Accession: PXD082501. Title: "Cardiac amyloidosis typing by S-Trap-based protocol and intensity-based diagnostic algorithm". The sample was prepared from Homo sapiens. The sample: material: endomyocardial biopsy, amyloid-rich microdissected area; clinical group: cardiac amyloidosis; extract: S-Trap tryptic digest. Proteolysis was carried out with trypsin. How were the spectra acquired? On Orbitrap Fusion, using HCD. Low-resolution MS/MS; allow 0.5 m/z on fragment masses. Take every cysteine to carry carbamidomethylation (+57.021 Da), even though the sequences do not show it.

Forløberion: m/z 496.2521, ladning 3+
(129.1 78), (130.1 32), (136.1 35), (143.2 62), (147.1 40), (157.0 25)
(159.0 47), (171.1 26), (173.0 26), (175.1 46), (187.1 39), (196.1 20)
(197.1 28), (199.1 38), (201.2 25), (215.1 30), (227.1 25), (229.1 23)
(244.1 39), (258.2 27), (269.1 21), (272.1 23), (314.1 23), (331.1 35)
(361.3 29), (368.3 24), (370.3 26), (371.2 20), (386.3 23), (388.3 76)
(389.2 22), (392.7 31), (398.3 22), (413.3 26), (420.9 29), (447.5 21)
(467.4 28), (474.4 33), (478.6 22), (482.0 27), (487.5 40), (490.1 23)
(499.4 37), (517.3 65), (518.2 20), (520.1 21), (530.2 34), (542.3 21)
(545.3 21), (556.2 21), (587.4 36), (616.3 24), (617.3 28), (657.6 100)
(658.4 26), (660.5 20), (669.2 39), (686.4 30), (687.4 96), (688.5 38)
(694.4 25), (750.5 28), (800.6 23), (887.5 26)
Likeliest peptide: DAGEGGLSLAVEGPSK
Estimated confidence: very strong, 99%
Modifications: none | Molecular formula: C62H103N17O25 | Calculated monoisotopic mass: 1485.7311 Da | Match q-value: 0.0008 | Protein: Filamin-C (FLNC, Q14315) | Position in protein: 1886-1901 | Organism: Homo sapiens
Fragment annotation: y7 (687.4); y1-H2O (129.1); y4 (388.3); y5 (517.3); a2 (159.0); y1 (147.1); b3 (244.1); b2 (187.1); y7 iso1 (688.5); y3 (331.1); y15++ (686.4); y4-H2O (370.3); y9 (887.5); y6 (616.3); y4 iso1 (389.2); y5 iso1 (518.2)